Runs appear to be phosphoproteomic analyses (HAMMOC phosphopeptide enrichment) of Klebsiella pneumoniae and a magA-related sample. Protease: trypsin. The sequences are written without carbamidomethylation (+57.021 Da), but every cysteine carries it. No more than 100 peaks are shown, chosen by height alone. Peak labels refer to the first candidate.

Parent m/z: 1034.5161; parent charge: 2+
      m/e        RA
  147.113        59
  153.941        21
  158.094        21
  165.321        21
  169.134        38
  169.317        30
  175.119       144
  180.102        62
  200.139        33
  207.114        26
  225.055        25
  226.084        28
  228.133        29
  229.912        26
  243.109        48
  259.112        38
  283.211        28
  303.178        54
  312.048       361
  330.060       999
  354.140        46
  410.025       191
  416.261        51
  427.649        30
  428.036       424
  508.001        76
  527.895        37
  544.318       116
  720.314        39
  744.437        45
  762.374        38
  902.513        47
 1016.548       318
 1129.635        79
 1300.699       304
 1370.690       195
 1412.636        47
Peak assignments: {"175.119": "y1 +R", "303.178": "y2 +Q", "416.261": "y3 +I", "544.318": "y5 +GA", "744.437": "y7 +SI", "902.513": "y9 +SA", "1016.548": "y10 +N", "1129.635": "y11 +I", "1300.699": "y13 +GN", "158.094": "y1-NH3", "207.114": "a2"}
Candidate sequences:
  SFQNQYGNINSASIGAIQR [high]
Mass error: +2.1 ppm
Intensity explained: 29%
Bonds covered: 9 of 18
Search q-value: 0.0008